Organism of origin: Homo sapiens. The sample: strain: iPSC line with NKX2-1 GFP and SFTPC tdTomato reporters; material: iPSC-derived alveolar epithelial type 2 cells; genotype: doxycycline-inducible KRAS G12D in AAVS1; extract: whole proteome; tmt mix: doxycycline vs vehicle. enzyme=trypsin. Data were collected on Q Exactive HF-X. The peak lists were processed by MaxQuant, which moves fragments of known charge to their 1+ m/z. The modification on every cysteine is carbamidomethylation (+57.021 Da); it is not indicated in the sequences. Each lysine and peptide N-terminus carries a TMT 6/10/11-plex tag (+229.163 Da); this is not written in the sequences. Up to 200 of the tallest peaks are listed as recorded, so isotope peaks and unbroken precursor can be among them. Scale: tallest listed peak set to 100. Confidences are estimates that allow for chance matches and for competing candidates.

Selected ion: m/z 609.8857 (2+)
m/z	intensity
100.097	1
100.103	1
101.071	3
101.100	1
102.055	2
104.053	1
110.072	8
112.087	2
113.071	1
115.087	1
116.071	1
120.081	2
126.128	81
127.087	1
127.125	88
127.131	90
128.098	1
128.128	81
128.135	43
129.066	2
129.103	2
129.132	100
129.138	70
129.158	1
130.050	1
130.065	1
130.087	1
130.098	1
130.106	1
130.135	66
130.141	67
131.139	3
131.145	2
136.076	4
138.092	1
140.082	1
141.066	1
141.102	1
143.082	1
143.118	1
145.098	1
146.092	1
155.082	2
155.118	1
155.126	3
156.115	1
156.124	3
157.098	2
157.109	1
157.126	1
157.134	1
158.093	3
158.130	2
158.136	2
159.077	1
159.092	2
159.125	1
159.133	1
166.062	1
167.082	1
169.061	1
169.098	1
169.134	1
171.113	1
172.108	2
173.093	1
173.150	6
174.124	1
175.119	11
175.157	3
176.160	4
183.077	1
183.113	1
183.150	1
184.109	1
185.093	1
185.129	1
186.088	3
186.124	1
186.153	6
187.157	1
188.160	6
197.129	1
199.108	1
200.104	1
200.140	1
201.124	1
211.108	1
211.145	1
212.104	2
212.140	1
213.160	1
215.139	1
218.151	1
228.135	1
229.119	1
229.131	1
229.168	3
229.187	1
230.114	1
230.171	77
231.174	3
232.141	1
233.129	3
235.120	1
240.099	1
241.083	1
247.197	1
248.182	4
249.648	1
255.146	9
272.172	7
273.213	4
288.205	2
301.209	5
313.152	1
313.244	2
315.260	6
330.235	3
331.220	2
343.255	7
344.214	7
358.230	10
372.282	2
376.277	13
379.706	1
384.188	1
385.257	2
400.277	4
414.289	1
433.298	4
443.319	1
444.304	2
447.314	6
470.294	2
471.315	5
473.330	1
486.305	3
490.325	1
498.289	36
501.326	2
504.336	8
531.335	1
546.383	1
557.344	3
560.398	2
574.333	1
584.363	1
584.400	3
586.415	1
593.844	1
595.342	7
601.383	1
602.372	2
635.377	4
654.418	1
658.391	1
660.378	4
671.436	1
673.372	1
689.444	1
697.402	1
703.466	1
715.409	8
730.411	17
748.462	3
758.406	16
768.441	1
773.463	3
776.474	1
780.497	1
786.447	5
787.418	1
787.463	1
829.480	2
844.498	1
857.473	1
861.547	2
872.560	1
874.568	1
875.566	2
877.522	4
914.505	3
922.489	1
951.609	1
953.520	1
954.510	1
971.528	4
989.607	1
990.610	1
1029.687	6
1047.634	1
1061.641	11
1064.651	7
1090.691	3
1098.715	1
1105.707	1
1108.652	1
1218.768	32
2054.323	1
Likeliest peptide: QIIMAGK (highly likely, 90%)
Modifications: only the fixed ones | Elemental formula: C49[13C]8H101N11[15N]2O13S | Calculated monoisotopic mass: 1217.7572 Da | Source protein: Gamma-tubulin complex component 5 (TUBGCP5, Q96RT8) | Location: 558-564 | Species: Homo sapiens | Order not shown by the fragments: none
Labelled peaks:
101.071 imm(Q)
104.053 imm(M)
126.128 reporter ion
127.125 reporter ion
127.131 reporter ion
128.128 reporter ion
128.135 reporter ion
129.132 reporter ion
129.138 reporter ion
130.135 reporter ion
130.141 reporter ion
131.139 reporter ion
131.145 reporter ion
230.171 whole tag
231.174 whole tag 13C
330.235 a1+
358.230 b1+
376.277 y1+
433.298 y2+
443.319 a2+
471.315 b2+
504.336 y3+
584.400 b3+
635.377 y4+
748.462 y5+
861.547 y6+
1218.768 parent+